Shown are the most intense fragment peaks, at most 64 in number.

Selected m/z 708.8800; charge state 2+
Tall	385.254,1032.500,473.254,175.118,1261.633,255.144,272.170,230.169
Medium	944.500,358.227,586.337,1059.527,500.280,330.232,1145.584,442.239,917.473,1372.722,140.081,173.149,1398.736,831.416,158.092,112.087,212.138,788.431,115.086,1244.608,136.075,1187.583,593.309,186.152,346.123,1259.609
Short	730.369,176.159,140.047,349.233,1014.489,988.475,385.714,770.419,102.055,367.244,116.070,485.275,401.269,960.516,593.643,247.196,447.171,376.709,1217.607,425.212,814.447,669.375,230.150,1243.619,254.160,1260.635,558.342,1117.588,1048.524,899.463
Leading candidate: (tmt)-QDLTTEDIPR
Reliability: 0.99
Modified residues: a TMT 6/10/11-plex tag on the N-terminus
Calculated monoisotopic mass: 1415.7459 Da
Precursor error: -0.3 ppm
Share of listed intensity explained: 75%
Backbone bonds with an ion: 9 of 9
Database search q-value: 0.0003
Protein match: Vitellogenin (NEMVEDRAFT_v1g205229, A7S177)
Residues: 394-403
Organism: Nematostella vectensis
Stretches of unproven order: none
Fragment matches:
ion	m/z
immonium E	102.06
immonium R-17	112.09
y1-17	158.09
y1	175.12
tag ion	230.17
y2-18	254.16
y2-17	255.14
y2	272.17
a1	330.23
int TED	346.12
b1	358.23
y3-18	367.24
y3	385.25
int TTED	447.17
b2	473.25
y4	500.28
a3	558.34
b3	586.34
b4-18	669.38
y6	730.37
b5-18	770.42
b5	788.43
y7	831.42
b6-18	899.46
b6	917.47
y8	944.50
b7-18	1014.49
b7	1032.50
y9	1059.53
a8	1117.59
b8	1145.58

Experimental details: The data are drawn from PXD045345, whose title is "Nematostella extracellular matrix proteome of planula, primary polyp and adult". Origin (species): Nematostella vectensis. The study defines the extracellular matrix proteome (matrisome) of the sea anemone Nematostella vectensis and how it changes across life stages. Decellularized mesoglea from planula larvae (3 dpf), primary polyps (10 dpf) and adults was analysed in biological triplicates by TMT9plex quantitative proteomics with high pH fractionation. Sample details: material: decellularized mesoglea (extracellular matrix). Protease used: trypsin. Which instrument? Q Exactive.